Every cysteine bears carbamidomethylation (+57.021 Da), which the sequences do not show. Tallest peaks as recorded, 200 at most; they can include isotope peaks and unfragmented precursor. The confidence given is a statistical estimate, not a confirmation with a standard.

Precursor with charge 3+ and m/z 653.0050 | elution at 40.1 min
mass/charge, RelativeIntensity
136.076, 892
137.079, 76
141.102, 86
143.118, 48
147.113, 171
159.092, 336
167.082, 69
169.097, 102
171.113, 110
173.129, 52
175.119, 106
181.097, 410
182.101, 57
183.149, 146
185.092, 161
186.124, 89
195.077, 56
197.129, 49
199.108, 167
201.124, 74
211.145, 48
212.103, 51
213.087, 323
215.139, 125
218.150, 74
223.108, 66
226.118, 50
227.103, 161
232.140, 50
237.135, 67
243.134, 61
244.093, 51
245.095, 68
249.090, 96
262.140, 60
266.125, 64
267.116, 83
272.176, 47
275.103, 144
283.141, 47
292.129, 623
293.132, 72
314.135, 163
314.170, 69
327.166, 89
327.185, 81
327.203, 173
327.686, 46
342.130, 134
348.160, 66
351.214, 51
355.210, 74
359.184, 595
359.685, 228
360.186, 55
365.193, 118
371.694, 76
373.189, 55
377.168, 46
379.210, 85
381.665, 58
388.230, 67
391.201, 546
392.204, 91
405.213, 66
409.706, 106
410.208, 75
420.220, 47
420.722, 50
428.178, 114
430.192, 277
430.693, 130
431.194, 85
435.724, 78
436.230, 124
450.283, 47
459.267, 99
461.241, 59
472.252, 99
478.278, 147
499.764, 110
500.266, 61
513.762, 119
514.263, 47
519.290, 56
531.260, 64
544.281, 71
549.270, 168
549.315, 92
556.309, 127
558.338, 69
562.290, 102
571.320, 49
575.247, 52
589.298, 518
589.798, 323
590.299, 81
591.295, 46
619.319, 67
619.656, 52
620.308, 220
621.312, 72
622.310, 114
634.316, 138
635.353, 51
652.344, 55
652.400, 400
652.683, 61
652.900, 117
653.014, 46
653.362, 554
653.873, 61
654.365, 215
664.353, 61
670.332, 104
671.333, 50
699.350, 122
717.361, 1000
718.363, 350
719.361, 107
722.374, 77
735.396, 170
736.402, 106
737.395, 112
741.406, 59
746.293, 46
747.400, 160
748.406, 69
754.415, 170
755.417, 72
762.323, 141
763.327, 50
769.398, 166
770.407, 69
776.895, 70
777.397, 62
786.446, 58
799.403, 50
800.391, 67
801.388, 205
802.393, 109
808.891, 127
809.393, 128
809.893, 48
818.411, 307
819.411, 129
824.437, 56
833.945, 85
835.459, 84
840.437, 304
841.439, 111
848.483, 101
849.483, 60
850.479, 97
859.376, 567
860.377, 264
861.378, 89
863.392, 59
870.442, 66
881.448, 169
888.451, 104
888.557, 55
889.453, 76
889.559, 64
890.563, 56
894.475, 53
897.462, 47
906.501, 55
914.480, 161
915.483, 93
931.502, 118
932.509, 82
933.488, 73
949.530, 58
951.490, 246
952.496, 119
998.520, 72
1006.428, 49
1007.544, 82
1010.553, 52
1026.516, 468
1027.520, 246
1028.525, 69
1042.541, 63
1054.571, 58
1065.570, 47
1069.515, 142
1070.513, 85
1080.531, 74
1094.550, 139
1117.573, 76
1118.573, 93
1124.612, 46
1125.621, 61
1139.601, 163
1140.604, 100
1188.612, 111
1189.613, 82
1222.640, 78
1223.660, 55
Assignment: YQIAGHVAWITPAGTPM[Oxidation]K (confident)
Mods: oxidation on M17 | Calculated mass: 1955.9928 Da | Precursor mass error: +0.2 ppm | Backbone bonds with an ion: 12 of 17 | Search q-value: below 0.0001 | Neutral mass: 1955.993 Da
Fragment ions:
* 136.076 = Imm-Y
* 137.079 = Imm-Y M+1
* 141.102 = int PA-CO
* 143.118 = int VA-CO
* 147.113 = y1
* 159.092 = Imm-W
* 169.097 = int PA
* 171.113 = int VA
* 181.097 = int TP-H2O
* 182.101 = int TP-H2O M+1
* 197.129 = int IT-H2O
* 199.108 = int TP
* 215.139 = int IT
* 226.118 = int PAG
* 237.135 = int HV
* 245.095 = int PM[Oxidation]
* 266.125 = int AGH
* 275.103 = b2-NH3
* 292.129 = b2
* 293.132 = b2 M+1
* 327.166 = int TPAG
* 327.185 = y7-CH4SO²⁺
* 327.203 = y3-CH4SO
* 327.686 = y7-CH4SO²⁺ M+1
* 359.184 = y7²⁺
* 359.685 = y7²⁺ M+1
* 360.186 = y7²⁺ M+2
* 365.193 = int AGHV
* 373.189 = y3-H2O
* 379.210 = int IAGH
* 391.201 = y3
* 392.204 = y3 M+1
* 405.213 = b3
* 409.706 = y8²⁺
* 410.208 = y8²⁺ M+1
* 420.722 = b8²⁺
* 472.252 = int AWIT
* 513.762 = b9²⁺
* 514.263 = b9²⁺ M+1
* 531.260 = y5-H2O
* 549.270 = y5
* 556.309 = y6-CH4SO
* 620.308 = y6
* 621.312 = y6 M+1
* 653.362 = y7-CH4SO
* 654.365 = y7-CH4SO M+1
* 670.332 = b6
* 671.333 = b6 M+1
* 699.350 = y7-H2O
* 717.361 = y7
* 718.363 = y7 M+1
* 719.361 = y7 M+2
* 741.406 = a7
* 754.415 = y8-CH4SO
* 755.417 = y8-CH4SO M+1
* 769.398 = b7
* 770.407 = b7 M+1
* 776.895 = y15²⁺
* 777.397 = y15²⁺ M+1
* 800.391 = y8-H2O
* 801.388 = y8-NH3
* 802.393 = y8-NH3 M+1
* 818.411 = y8
* 819.411 = y8 M+1
* 824.437 = y16-H2O²⁺
* 840.437 = b8
* 841.439 = b8 M+1
* 998.520 = a9
* 1026.516 = b9
* 1027.520 = b9 M+1
* 1028.525 = b9 M+2
* 1117.573 = y10
* 1118.573 = y10 M+1
* 1124.612 = y11-CH4SO
* 1125.621 = y11-CH4SO M+1
* 1139.601 = b10
* 1140.604 = b10 M+1
* 1188.612 = y11
* 1189.613 = y11 M+1
* 1222.640 = b11-H2O
Likely co-fragmented peptide: GM[Oxidation]GGAMDLVAGVGR (2+), giving y1 175.119, y2 232.140, y4 388.230, y5 459.267, y6 558.338, y8 786.446

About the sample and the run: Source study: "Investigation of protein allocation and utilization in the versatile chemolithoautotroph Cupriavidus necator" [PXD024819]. The biological source of the sample is Cupriavidus necator H16. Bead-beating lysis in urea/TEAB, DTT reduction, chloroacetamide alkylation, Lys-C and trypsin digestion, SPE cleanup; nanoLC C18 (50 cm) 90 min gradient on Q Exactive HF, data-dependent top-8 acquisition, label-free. The protease used was trypsin. Setup: Q Exactive HF, HCD.